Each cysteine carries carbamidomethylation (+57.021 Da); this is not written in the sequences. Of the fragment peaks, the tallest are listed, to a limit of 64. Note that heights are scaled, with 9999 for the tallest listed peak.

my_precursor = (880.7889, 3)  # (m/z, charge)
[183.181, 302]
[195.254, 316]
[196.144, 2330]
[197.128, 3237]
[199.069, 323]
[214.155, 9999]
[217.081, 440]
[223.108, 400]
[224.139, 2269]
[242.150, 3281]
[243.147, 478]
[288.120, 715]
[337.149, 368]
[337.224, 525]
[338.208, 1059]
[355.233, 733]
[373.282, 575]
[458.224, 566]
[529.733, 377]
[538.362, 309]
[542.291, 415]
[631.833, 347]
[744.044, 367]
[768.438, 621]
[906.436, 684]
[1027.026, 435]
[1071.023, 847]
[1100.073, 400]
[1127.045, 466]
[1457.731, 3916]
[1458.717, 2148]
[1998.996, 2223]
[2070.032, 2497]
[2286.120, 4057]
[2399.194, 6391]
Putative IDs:
1. QIISEAGLENKPADKYDEHELIK | 90%
Modified residues: none; Bond coverage: 7 of 22; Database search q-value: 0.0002; From protein: Type 2 DNA topoisomerase 6 subunit B (top6B, A0A060HNR0); Location: 307-329; Taxon: Nitrososphaera viennensis; Order not shown by the fragments: Q1-I2, S4-E5, G7-K11, P12-D17, E18-E20, L21-K23
Fragment matches: 373.282 (y3); 768.438 (y6); 1457.731 (y12); 1998.996 (y17); 2070.032 (y18); 2286.120 (y20); 2399.194 (y21); 242.150 (b2); 355.233 (b3); 906.436 (y15-NH3²⁺); 1027.026 (y18-NH3²⁺); 224.139 (b2-H2O); 337.224 (b3-H2O); 338.208 (b3-NH3); 631.833 (b12-H2O²⁺); 214.155 (a2); 217.081 (internal SE); 243.147 (internal NK); 288.120 (internal SEA)

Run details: The sample material stems from Nitrososphaera viennensis EN76. Sample details: strain: EN76; material: cells; treatment: copper limitation (TETA chelator); time: 13 days; extract: TRIzol protein extract. The digesting enzyme was trypsin. The experiment used Q Exactive Plus as its mass spectrometer. Note that fragments of known charge are reported as if singly charged.